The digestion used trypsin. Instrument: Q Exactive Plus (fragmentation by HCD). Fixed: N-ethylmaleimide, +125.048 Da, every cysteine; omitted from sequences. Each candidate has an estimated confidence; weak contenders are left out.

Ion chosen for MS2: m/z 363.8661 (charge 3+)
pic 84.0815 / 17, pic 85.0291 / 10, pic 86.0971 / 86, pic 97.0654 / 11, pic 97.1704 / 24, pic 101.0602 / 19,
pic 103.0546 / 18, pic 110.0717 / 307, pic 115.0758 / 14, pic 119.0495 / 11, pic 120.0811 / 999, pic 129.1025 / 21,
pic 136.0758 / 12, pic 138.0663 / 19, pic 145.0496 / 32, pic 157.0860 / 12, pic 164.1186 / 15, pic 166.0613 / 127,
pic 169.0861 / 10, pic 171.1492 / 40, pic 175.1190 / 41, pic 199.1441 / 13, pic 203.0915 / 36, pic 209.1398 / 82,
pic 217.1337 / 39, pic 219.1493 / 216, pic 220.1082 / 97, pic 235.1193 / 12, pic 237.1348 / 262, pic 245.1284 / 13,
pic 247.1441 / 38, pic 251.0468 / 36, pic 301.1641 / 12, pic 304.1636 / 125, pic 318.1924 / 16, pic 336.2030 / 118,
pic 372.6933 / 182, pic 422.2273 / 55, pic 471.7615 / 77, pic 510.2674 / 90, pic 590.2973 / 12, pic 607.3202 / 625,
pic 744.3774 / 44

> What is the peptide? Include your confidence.
FVVHPFSTR, 99%

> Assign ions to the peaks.
immonium H = 110.0717, immonium F = 120.0811, int. VV-CO = 171.1492, y1 = 175.1190, int. VV = 199.1441, int. VH-CO = 209.1398, int. PF-CO = 217.1337, a2 = 219.1493, int. HP = 235.1193, int. VH = 237.1348, int. PF = 245.1284, b2 = 247.1441, y5(2+) = 304.1636, int. VVH = 336.2030, y6(2+) = 372.6933, y7(2+) = 422.2273, y8(2+) = 471.7615, y4 = 510.2674, y5-NH3 = 590.2973, y5 = 607.3202, y6 = 744.3774

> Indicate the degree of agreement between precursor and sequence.
The calculated m/z comes out at 363.8662, for an error of -0.2 ppm.